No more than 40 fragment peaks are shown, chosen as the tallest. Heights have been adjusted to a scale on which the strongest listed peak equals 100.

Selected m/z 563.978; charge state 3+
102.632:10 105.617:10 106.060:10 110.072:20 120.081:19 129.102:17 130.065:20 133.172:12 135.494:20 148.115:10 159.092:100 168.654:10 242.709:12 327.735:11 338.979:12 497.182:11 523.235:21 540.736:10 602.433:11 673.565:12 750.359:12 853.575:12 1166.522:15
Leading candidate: KQITGLLWNLSSSDK 60%; or something else 40%
Observed mass: 1688.912 Da
Ions assigned:
102.632 10 unknown
105.617 10 unknown
106.060 10 unknown
110.072 20 unknown
120.081 19 b2-H2O^2
129.102 17 y1-H2O
130.065 20 unknown
133.172 12 unknown
135.494 20 unknown
148.115 10 unknown
159.092 100 immonium W
168.654 10 unknown
242.709 12 unknown
327.735 11 unknown
338.979 12 unknown
497.182 11 unknown
523.235 21 y5
540.736 10 unknown
602.433 11 unknown
673.565 12 unknown
750.359 12 y7
853.575 12 unknown
1166.522 15 unknown

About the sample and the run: Source organism: Mus musculus. Enzyme used for proteolysis: trypsin. For these spectra the fragmentation method was HCD.